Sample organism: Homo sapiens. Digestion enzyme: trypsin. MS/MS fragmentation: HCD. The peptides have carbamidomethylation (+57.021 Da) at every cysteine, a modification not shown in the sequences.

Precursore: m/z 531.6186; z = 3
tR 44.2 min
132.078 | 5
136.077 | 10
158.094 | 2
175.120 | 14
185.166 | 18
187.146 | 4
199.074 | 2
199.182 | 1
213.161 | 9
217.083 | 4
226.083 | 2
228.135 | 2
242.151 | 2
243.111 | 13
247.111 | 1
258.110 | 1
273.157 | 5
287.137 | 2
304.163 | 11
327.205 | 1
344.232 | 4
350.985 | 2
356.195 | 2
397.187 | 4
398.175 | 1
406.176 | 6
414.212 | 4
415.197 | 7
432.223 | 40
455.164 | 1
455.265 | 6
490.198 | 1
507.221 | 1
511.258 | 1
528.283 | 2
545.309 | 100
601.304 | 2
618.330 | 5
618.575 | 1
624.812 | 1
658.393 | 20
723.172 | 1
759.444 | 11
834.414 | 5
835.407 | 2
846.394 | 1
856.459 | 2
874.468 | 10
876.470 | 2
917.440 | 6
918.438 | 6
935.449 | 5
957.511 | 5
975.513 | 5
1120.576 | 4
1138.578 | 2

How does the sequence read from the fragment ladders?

For the precursor at m/z 531.6186 in charge state 3+, the neutral mass is 1591.834 Da.

y ions in order from the C-terminus, measured from water plus a proton (19.018):
y1 175.120: +156.102 = R
y2 304.163: +129.043 = E
y3 432.223: +128.060 = Q
y4 545.309: +113.086 = L/I
y5 658.393: +113.084 = L/I
y6 759.444: +101.051 = T
y7 874.468: +115.024 = D
y8 975.513: +101.045 = T
y9 1138.578: +163.065 = Y
Gap between the last y ion and the whole peptide (MH+): 454.26 = a gap of unknown composition

b series | from N-terminus | start H+ (1.007):
b2 213.161: +212.154 = tentatively L/I + V, order unknown
b3 327.205: +114.044 = N
b4 455.265: +128.060 = Q
b5 618.330: +163.065 = Y
b? 935.449: +317.119 = tentatively M + W, order unknown

Combined: <212.154>NQYTDTLLQER. These steps give only the mass of each gap. Leu and Ile weigh the same, so both are written L.

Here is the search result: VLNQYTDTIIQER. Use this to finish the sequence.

- VL: calculated 212.152, observed 212.154
Calculated mass 1591.821 Da; observed 1591.834 Da.

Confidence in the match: near certain
Identified fragments:
  136.077 imm. Y
  158.094 y1-NH3
  175.120 y1
  185.166 a2
  199.074 int. TD-H2O
  213.161 b2
  217.083 int. TD
  228.135 int. LN
  242.151 int. IQ
  243.111 int. NQ
  258.110 int. QE
  273.157 y4++
  287.137 y2-NH3
  304.163 y2
  327.205 b3
  356.195 int. LNQ
  406.176 int. NQY
  414.212 y3-H2O
  415.197 y3-NH3
  432.223 y3
  455.265 b4
  507.221 int. NQYT
  528.283 y4-NH3
  545.309 y4
  601.304 b5-NH3
  618.330 b5
  624.812 y10-H2O++
  658.393 y5
  759.444 y6
  856.459 y7-H2O
  874.468 y7
  917.440 b8-H2O
  918.438 b8-H2O isotope
  935.449 b8
  957.511 y8-H2O
  975.513 y8
  1120.576 y9-H2O
  1138.578 y9